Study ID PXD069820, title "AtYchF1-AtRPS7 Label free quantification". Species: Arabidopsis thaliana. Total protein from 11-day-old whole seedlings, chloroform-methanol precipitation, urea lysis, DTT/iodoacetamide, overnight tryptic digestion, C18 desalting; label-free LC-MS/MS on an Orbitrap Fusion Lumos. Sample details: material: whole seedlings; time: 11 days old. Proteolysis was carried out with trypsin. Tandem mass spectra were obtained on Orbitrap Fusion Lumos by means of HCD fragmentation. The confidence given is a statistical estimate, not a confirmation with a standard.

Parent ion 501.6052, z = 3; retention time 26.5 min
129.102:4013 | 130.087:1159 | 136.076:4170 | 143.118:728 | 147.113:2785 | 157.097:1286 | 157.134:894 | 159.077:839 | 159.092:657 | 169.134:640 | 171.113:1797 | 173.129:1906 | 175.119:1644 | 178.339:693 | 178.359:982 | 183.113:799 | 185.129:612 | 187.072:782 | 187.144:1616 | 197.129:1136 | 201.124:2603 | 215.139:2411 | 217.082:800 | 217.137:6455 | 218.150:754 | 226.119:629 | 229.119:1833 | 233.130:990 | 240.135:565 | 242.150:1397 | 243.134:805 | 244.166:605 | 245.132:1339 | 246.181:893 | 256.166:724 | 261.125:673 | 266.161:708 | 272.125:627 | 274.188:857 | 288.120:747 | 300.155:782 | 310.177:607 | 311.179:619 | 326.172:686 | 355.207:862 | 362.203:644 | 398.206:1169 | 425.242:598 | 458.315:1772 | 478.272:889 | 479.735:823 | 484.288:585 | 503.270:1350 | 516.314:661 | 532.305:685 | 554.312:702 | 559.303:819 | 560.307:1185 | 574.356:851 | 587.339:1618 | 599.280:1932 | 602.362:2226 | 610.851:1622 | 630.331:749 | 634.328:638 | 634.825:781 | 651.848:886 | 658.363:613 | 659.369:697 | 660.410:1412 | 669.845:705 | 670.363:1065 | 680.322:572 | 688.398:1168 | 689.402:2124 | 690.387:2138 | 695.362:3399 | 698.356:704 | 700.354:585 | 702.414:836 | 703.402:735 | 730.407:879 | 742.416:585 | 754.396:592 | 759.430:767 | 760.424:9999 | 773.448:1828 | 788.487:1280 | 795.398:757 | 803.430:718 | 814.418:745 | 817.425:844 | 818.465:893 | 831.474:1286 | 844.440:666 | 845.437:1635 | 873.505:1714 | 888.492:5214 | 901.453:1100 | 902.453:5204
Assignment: LSEAFHKPLDFAK, 0.99
Elemental formula: C71H107N17O19; Calculated monoisotopic mass: 1501.7929 Da; Bond coverage: 7 of 12; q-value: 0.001; Observed mass: 1501.794 Da
What each peak is:
m/z 147.11: y1
m/z 218.15: y2
m/z 183.11: y3++
m/z 690.39: y6
m/z 478.27: y8++
m/z 651.85: y11++
m/z 695.36: y12++
m/z 201.12: b2
m/z 129.10: y1-H2O
m/z 130.09: y1-NH3
m/z 634.33: b11-H2O++
m/z 634.83: b11-NH3++
m/z 669.85: b12-H2O++
m/z 173.13: a2